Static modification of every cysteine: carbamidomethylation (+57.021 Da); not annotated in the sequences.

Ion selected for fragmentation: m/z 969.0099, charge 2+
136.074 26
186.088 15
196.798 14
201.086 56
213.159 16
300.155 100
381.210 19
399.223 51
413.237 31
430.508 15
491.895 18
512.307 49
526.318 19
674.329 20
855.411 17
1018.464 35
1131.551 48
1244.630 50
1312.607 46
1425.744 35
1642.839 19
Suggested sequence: EAVVLLSQIESTDKELY
ID confidence: strong, 90%
Alternative assignments: n/a
PTMs: none
Formula: C86H141N19O31
Theoretical neutral mass: 1936.0041 Da
Mass error: +0.6 ppm
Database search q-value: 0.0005
Protein match: Sensor of ECF-type sigma factor (SAMN05444388_102332, A0A1M5J104)
Residues: 92-108
Neutral mass: 1936.005 Da
Order taken from the database: E1-A2, L6-E10, S11-E15, L16-Y17
Ions assigned:
136.074 26 Imm-Y
186.088 15 ?
196.798 14 ?
201.086 56 b2
213.159 16 internal-VL
300.155 100 b3
381.210 19 b4-H2O
399.223 51 b4
413.237 31 ?
430.508 15 ?
491.895 18 ?
512.307 49 b5
526.318 19 ?
674.329 20 ?
855.411 17 y7
1018.464 35 ?
1131.551 48 ?
1244.630 50 ?
1312.607 46 ?
1425.744 35 ?
1642.839 19 b15

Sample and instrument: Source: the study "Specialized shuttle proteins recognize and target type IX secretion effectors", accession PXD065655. Source species: Flavobacterium johnsoniae. Conditions of this sample: strain: CJ1827 (streptomycin-resistant derivative of ATCC 17061); material: cell lysate; medium: Casitone Yeast Extract (CYE); extract: anti-GFP co-immunoprecipitation after DSSO cross-linking. enzyme=trypsin. Note that the instrument was Q Exactive Plus. These are deconvoluted peaks, so an ion of higher charge, the precursor included, can appear at its 1+ m/z.